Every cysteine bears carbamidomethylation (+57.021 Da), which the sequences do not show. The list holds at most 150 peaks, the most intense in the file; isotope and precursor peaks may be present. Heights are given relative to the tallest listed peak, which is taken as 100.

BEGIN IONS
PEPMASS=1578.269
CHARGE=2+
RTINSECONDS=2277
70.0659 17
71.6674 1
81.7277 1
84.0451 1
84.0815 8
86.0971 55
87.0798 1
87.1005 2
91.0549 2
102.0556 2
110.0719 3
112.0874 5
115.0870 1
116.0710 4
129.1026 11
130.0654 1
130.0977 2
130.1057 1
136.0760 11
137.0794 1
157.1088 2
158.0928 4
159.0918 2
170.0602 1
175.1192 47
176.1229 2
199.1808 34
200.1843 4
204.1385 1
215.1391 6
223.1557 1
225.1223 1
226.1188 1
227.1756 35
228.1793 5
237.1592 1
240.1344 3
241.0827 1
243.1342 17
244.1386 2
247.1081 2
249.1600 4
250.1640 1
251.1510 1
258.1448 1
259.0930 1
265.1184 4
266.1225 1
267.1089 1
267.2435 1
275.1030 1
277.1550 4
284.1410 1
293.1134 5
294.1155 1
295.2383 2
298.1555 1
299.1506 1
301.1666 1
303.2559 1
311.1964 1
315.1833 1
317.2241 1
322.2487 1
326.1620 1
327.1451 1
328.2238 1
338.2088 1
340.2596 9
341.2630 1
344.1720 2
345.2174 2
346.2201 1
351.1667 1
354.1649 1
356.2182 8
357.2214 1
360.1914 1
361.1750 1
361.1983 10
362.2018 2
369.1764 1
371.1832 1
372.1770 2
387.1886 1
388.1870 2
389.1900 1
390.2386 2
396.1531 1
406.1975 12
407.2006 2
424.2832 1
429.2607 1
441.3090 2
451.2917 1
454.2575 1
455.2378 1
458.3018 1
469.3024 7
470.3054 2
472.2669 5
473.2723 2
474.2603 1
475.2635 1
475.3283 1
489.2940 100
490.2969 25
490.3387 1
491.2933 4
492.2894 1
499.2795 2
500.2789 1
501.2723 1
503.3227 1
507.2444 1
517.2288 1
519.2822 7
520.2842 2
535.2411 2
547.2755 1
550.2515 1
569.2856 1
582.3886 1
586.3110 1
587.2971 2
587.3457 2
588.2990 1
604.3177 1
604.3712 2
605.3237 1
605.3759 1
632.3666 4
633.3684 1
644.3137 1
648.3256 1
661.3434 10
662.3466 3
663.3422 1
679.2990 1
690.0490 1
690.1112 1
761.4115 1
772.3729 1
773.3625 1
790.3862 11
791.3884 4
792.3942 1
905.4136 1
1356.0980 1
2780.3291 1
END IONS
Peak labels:
| m/z | ion |
|---|---|
| 489.2940 | y3 |
| 86.0971 | L/I immonium |
| 175.1192 | y1 |
| 227.1756 | b2 |
| 199.1808 | a2 |
| 490.2969 | y3 isotope |
| 243.1342 | int. LE |
| 406.1975 | int. LEY |
| 136.0760 | Y immonium |
| 790.3862 | y6 |
| 361.1983 | y2 |
| 661.3434 | y5 |
| 340.2596 | b3 |
| 84.0815 | K-NH3 immonium |
| 356.2182 | int. LLE |
| 469.3024 | b4 |
| 519.2822 | int. LLEY |
| 215.1391 | int. LE-CO |
| 228.1793 | b2 isotope |
| 293.1134 | int. EY |
| 112.0874 | R-NH3 immonium |
| 472.2669 | y3-NH3 |
| 277.1550 | int. YL |
| 791.3884 | y6 isotope |
| 158.0928 | y1-NH3 |
| 200.1843 | a2 isotope |
| 632.3666 | b5 |
| 249.1600 | int. YL-CO |
| 265.1184 | int. EY-CO |
| 110.0719 | H immonium |
| 662.3466 | y5 isotope |
| 240.1344 | int. EK-H2O |
| 407.2006 | int. LEY isotope |
| 604.3712 | a5 |
| 441.3090 | a4 |
| 87.1005 | L/I immonium isotope |
| 176.1229 | y1 isotope |
| 388.1870 | int. LEY-H2O |
| 157.1088 | y1-H2O |
| 159.0918 | W immonium |
| 587.2971 | y4-NH3 |
| 535.2411 | int. EYLE |
| 372.1770 | int. LEE |
| 344.1720 | y2-NH3 |
| 244.1386 | int. LE isotope |
| 470.3054 | b4 isotope |
| 362.2018 | y2 isotope |
| 520.2842 | int. LLEY isotope |
| 473.2723 | y3-NH3 isotope |
| 102.0556 | E immonium |
| 84.0451 | E-H2O immonium |
| 259.0930 | int. EE |
| 604.3177 | y4 |
| 633.3684 | b5 isotope |
| 341.2630 | b3 isotope |
| 357.2214 | int. LLE isotope |
| 772.3729 | y6-H2O |
| 905.4136 | y7 |
| 451.2917 | b4-H2O |
| 223.1557 | int. HL-CO |
| 267.1089 | int. EH |
| 369.1764 | int. EEK-H2O |
| 586.3110 | y4-H2O |
| 241.0827 | int. EE-H2O |
| 550.2515 | int. EEKY |
| 275.1030 | int. EY-H2O |
| 588.2990 | y4-NH3 isotope |
| 322.2487 | b3-H2O |
| 258.1448 | int. EK |
| 773.3625 | y6-NH3 |
| 644.3137 | y5-NH3 |
| 251.1510 | int. HL |
| 792.3942 | y6 2nd isotope |
| 605.3237 | y4 isotope |
| 354.1649 | int. LEE-H2O |
| 250.1640 | int. YL-CO isotope |
| 396.1531 | int. EEH |
| 266.1225 | int. EY-CO isotope |
| 605.3759 | a5 isotope |
| 315.1833 | int. KW |
| 225.1223 | int. LE-H2O |
| 389.1900 | int. LEY-H2O isotope |
| 338.2088 | int. LLE-H2O |
| 294.1155 | int. EY isotope |
| 137.0794 | Y immonium isotope |
| 387.1886 | int. EEK |
Leading candidate: LLLEYLEEKYEEHLYERDEGDKWR (good, 90%)
Calculated monoisotopic mass: 3154.5247 Da; Share of listed intensity explained: 86%; Bonds covered: 11 of 23; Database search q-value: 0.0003; Stretches of unproven order: L6-R17

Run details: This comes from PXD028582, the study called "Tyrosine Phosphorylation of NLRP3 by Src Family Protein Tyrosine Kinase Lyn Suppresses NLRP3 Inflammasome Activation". Derived from Mus musculus. The protease used was trypsin. Instrument | Q Exactive HF.